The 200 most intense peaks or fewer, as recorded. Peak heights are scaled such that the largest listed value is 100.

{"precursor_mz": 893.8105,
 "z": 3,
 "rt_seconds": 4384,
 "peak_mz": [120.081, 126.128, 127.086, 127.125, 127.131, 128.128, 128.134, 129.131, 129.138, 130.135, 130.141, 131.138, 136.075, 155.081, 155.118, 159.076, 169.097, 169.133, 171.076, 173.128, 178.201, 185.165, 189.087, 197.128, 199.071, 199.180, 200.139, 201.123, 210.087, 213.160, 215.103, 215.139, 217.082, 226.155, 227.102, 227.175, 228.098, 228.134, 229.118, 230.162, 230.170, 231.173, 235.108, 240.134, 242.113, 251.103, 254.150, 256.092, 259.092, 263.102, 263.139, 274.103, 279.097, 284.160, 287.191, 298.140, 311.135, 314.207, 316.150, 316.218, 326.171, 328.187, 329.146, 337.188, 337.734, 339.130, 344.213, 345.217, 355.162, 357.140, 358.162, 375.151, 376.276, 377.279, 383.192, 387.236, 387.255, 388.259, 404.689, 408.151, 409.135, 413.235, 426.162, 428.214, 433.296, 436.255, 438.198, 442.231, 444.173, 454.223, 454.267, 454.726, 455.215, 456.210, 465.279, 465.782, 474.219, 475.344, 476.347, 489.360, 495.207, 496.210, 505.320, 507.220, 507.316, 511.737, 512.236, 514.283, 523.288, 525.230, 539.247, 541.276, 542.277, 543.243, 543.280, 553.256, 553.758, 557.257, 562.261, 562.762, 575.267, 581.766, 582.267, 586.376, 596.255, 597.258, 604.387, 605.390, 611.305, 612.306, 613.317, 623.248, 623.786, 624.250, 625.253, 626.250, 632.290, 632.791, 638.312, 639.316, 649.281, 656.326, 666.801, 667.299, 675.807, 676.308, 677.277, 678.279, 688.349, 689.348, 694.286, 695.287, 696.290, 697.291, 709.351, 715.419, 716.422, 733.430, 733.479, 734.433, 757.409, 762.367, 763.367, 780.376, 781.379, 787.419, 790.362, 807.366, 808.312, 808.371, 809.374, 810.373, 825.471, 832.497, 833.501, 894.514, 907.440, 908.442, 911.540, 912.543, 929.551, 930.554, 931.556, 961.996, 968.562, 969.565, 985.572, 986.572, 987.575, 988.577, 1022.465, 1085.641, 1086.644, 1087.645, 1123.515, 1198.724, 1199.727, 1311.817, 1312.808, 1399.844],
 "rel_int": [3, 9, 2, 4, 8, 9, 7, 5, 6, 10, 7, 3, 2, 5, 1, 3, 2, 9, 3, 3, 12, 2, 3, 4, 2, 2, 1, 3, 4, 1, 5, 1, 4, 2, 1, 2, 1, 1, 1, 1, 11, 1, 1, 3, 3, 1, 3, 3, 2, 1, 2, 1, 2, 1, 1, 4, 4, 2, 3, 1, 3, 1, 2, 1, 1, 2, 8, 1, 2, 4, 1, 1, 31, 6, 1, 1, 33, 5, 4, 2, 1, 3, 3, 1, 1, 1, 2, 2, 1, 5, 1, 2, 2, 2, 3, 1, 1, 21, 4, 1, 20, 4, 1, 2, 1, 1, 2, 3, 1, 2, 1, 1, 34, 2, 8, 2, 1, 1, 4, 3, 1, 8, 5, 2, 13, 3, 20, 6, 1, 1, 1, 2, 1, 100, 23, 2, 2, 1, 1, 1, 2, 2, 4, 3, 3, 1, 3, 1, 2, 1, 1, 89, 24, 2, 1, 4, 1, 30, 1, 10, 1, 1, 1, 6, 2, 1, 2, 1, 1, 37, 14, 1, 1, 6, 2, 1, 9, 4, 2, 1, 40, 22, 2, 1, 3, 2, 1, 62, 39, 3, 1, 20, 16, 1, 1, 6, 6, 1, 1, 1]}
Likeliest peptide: (tmt)-GGC(triox)EAIVDTGTSLLVGPVEEVK(tmt) (prob. 90%)
PTMs: a TMT 6/10/11-plex tag on the N-terminus, trioxidation on C3 and a TMT 6/10/11-plex tag on K22
Molecular formula: C109[13C]8H197N25[15N]2O41S
Theoretical neutral mass: 2678.4090 Da
Precursor mass error: +0.2 ppm
Explained intensity: 77%
Backbone bonds with an ion: 19 of 21
Order not shown by the fragments: G10-S12
Peak identities:
376.276: y1
475.344: y2
604.387: y3
733.430: y4
832.497: y5
929.551: y6
465.279: y6++
986.572: y7
1085.641: y8
1198.724: y9
1311.817: y10
287.191: b1
344.213: b2
495.207: b3
624.250: b4
695.287: b5
808.371: b6
907.440: b7
1022.465: b8
1123.515: b9
586.376: y3-H2O
715.419: y4-H2O
911.540: y6-H2O
968.562: y7-H2O
677.277: b5-H2O
790.362: b6-H2O
316.218: a2
596.255: a4
780.376: a6
127.086: int. GP-CO
155.081: int. GP
159.076: int. TG
169.133: int. PV-CO
171.076: int. TS-H2O
173.128: int. SL-CO
185.165: int. IV-CO
189.087: int. TS
197.128: int. PV
199.071: int. DT-H2O
199.180: int. LL-CO
201.123: int. SL
213.160: int. IV
215.103: int. VD
217.082: int. DT
227.175: int. LL
229.118: int. VE
254.150: int. VGP
256.092: int. DTG-H2O
259.092: int. EE
274.103: int. DTG
298.140: int. VDT-H2O
314.207: int. SLL
316.150: int. VDT
326.171: int. PVE
328.187: int. IVD
358.162: int. VEE
375.151: int. DTGT
383.192: int. GPVE
455.215: int. PVEE
230.170: tag ion
126.128: reporter ion
127.125: reporter ion
127.131: reporter ion
128.128: reporter ion
128.134: reporter ion
129.131: reporter ion
129.138: reporter ion
130.135: reporter ion
130.141: reporter ion
131.138: reporter ion
231.173: tag ion M+1
345.217: b2 M+1
377.279: y1 M+1
465.782: y6++ M+1
476.347: y2 M+1
496.210: b3 M+1
597.258: a4 M+1
605.390: y3 M+1
625.253: b4 M+1
678.279: b5-H2O M+1
696.290: b5 M+1
697.291: b5 M+2
716.422: y4-H2O M+1
734.433: y4 M+1
781.379: a6 M+1
809.374: b6 M+1
810.373: b6 M+2
833.501: y5 M+1
908.442: b7 M+1
912.543: y6-H2O M+1
930.554: y6 M+1
931.556: y6 M+2
969.565: y7-H2O M+1
987.575: y7 M+1
988.577: y7 M+2
1086.644: y8 M+1
1087.645: y8 M+2
1199.727: y9 M+1

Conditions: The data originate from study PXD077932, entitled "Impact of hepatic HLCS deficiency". This one is from Mus musculus. Recorded for this sample: run type: fraction series; material: liver; genotype: Hlcs floxed; time: 24 h fasted; tmt mix: eGFP-injected control and iCre-injected Hlcs liver knockout; fraction: 15. The digestion used trypsin. For these measurements the instrument was Orbitrap Fusion Lumos and fragmentation was done by HCD.